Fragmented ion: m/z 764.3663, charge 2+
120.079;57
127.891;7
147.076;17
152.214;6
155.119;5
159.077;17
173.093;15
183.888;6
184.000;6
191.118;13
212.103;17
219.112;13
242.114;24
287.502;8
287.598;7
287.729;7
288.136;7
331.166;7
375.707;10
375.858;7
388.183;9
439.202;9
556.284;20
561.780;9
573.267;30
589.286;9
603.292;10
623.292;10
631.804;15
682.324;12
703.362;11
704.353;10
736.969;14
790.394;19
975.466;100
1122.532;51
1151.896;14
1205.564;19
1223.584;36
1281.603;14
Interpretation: AFTVHFSGQFTGTAG, 99%
Modifications: none
Theoretical neutral mass: 1526.7154 Da
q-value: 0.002
Source protein: Wilms tumor protein (WT1, P19544)
Protein positions: 91-105
Taxon: Homo sapiens
Observed mass: 1526.718 Da
Order not shown by the fragments: A1-F2, T3-H5, G8-Q9, G12-T13, A14-G15
Fragment matches:
  120.08 immonium F
  147.08 y2
  159.08 internal TG
  173.09 internal TA
  191.12 a2
  219.11 b2
  388.18 y5-H2O
  556.28 b5
  561.78 b10++
  603.29 b11-H2O++
  631.80 b12-H2O++
  682.32 b13-H2O++
  703.36 b6
  790.39 b7
  975.47 b9
  1122.53 b10
  1205.56 b11-H2O
  1223.58 b11

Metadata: Derived from Homo sapiens. Protease: none.